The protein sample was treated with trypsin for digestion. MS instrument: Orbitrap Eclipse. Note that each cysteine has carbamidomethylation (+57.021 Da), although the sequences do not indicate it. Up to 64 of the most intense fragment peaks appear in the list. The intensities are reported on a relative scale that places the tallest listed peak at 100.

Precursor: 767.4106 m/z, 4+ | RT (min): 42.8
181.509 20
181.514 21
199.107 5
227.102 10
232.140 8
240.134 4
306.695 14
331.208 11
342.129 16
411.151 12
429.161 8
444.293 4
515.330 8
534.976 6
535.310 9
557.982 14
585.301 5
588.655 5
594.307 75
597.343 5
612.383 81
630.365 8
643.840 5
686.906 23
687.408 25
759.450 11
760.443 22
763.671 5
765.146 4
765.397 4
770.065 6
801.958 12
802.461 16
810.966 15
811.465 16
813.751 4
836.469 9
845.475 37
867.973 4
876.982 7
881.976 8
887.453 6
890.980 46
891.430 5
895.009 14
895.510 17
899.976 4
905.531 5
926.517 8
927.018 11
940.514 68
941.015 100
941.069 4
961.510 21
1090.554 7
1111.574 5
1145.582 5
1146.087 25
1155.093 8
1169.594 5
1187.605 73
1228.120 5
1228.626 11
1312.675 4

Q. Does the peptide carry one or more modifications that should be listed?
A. Negative.

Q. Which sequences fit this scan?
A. {"GTVLLQHRPSGLLFTCVPEDSFPALVGR": 0.99}

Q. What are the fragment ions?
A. 199.11 -> int PE-CO, 227.10 -> int PE, 232.14 -> y_2, 240.13 -> b_3-H2O, 306.70 -> y_6^2, 331.21 -> y_3, 342.13 -> int PED, 429.16 -> int PEDS, 444.29 -> y_4, 515.33 -> y_5, 535.31 -> int LQHR, 585.30 -> y_11-H2O^2, 594.31 -> y_11^2, 630.37 -> b_12^2, 643.84 -> y_12^2, 686.91 -> b_13^2, 687.41 -> b_13^2 isotope, 759.45 -> y_7, 760.44 -> b_14^2, 770.07 -> b_21^3, 801.96 -> b_15-H2O^2, 802.46 -> b_15-H2O^2 isotope, 810.97 -> b_15^2, 811.47 -> b_15^2 isotope, 881.98 -> b_16-H2O^2, 890.98 -> b_16^2, 905.53 -> b_8, 940.51 -> b_17^2, 941.02 -> b_17^2 isotope, 961.51 -> y_9, 1090.55 -> y_10, 1145.58 -> b_21-H2O^2, 1146.09 -> b_21-NH3^2, 1169.59 -> y_11-H2O, 1187.61 -> y_11, 1228.12 -> b_22^2, 1228.63 -> b_22^2 isotope

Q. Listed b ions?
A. b8, b12, b13, b14, b15, b16, b17, b21 and b22.

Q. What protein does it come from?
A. Uncharacterized protein (CHLRE_16g654800v5, A0A2K3CT47), residues 363 to 390.

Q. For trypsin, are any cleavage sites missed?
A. No missed cleavages.

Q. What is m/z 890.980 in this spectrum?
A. m/z 890.980 represents b_16^2, namely the first 16 residues (GTVLLQHRPSGLLFTC), charge 2+.